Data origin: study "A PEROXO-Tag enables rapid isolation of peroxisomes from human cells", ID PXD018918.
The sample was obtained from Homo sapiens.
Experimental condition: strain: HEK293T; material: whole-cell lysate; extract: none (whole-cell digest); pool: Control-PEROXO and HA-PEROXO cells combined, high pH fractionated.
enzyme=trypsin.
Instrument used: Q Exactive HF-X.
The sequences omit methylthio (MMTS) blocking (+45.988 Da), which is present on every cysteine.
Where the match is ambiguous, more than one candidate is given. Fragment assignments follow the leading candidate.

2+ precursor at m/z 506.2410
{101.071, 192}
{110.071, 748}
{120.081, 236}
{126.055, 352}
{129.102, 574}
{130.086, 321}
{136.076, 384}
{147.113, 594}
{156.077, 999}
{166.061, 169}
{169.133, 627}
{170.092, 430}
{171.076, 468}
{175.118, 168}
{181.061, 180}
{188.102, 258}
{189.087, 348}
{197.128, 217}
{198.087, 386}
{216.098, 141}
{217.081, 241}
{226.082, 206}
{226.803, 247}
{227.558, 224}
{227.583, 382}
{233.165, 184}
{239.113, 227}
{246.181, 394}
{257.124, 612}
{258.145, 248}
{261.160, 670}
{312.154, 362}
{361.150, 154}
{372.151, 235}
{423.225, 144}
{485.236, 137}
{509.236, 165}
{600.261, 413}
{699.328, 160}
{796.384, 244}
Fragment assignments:
ion	m/z
y1	156.077
H immonium	110.071
y2	257.124
y5	600.261
b2-H2O	198.087
PVD internal	312.154
a2	188.102
y7	796.384
y3	372.151
y2-H2O	239.113
a1	101.071
b5-H2O	509.236
y6	699.328
b2	216.098
y4	485.236
Assignment: QSPVDIDTH (0.99)
Modifications: none
Chemical formula: C42H66N12O17
Calculated monoisotopic mass: 1010.4669 Da
Precursor error: +0.6 ppm
Cleavages seen: 7 of 8
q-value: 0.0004
From protein: Carbonic anhydrase 2 (CA2, P00918)
Position in protein: 28-36
Protein's organism: Homo sapiens
Measured neutral mass: 1010.467 Da
Order not fixed by the main ion series: Q1-S2